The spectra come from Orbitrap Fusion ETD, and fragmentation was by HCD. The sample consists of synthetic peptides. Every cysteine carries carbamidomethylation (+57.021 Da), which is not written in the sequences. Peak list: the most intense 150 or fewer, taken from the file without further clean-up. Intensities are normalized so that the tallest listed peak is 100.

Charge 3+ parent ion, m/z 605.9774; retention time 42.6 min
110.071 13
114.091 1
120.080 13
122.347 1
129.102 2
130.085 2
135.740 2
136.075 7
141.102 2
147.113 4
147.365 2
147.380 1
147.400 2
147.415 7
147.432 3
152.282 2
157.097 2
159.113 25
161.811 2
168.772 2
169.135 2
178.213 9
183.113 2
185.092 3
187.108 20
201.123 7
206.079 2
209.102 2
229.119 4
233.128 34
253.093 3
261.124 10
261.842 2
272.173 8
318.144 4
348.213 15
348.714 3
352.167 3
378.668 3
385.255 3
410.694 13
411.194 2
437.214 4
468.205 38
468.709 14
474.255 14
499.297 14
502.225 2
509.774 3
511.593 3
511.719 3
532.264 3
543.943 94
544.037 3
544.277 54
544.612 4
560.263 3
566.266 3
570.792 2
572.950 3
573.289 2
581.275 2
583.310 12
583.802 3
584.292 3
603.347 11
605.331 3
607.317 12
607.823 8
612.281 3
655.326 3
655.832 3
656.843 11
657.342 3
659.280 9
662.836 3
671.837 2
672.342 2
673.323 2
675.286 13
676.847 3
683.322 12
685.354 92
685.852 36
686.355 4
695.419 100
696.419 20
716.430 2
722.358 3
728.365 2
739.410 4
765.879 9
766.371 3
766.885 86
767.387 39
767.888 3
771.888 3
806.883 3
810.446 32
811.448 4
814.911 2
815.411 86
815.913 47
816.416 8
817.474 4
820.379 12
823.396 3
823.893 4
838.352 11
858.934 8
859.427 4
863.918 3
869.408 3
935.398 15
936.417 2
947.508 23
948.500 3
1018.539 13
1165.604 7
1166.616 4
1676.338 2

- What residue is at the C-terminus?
  Arginine, i.e. R.

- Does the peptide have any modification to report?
  Modifications to report: none.

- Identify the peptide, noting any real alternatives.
  1. VSPYGFFAHDPVNLPR (99%)

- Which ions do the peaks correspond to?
  imm H (110.071) | imm F (120.080) | imm Y (136.075) | SP-CO internal (157.097) | a(2) (159.113) | SP internal (185.092) | b(2) (187.108) | AH internal (209.102) | PY-CO internal (233.128) | HD internal (253.093) | PY internal (261.124) | y(2) (272.173) | PYG internal (318.144) | y(6)^2+ (348.213) | y(6)^2+ isotope (348.714) | GFF internal (352.167) | y(3) (385.255) | y(8)^2+ (474.255) | y(4) (499.297) | y(9)^2+ (509.774) | y(13)^3+ (511.593) | y(14)^3+ (543.943) | y(14)^3+ isotope (544.277) | y(14)^3+ 2nd isotope (544.612) | y(15)^3+ (572.950) | y(15)^3+ isotope (573.289) | y(10)^2+ (583.310) | y(10)^2+ isotope (583.802) | PYGFF internal (612.281) | y(11)^2+ (656.843) | y(11)^2+ isotope (657.342) | PYGFFA internal (683.322) | y(12)^2+ (685.354) | y(12)^2+ isotope (685.852) | y(12)^2+ 2nd isotope (686.355) | y(6) (695.419) | y(6) isotope (696.419) | y(13)^2+ (766.885) | y(13)^2+ isotope (767.387) | y(13)^2+ 2nd isotope (767.888) | y(7) (810.446) | y(7) isotope (811.448) | y(14)^2+ (815.411) | y(14)^2+ isotope (815.913) | y(14)^2+ 2nd isotope (816.416) | y(15)^2+ (858.934) | y(15)^2+ isotope (859.427) | y(8) (947.508) | y(8) isotope (948.500) | y(9) (1018.539) | y(10) (1165.604) | y(10) isotope (1166.616)